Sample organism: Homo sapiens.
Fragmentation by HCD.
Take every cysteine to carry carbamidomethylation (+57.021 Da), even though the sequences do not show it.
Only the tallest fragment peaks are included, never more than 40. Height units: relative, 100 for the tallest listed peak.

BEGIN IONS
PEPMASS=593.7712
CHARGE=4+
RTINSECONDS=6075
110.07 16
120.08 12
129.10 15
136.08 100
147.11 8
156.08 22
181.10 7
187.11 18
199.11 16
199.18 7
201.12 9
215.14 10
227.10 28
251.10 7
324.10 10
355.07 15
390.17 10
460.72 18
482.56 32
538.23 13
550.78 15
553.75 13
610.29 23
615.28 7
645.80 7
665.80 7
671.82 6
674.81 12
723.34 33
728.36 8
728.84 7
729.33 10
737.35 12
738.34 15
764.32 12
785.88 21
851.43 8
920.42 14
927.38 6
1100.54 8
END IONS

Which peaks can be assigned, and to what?
y1 +H 156.08; y5 615.28; y8 +PAH 920.42; y8++ 460.72; y10++ +GE 553.75; y11++ +L 610.29; y12++ +E 674.81; y13++ +P 723.34; y13+++ 482.56; b2 +YC 324.10; b4 +LT 538.23; b6 +PE 764.32; b7 +Y 927.38; y12-H2O++ 665.80; internal TP-H2O 181.10; internal TP 199.11; internal LT 215.14; internal PE 227.10; internal PEY 390.17; immonium H 110.07; immonium Y 136.08

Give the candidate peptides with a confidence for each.
* YCLTPEYPELGEPAHNHHAH, secure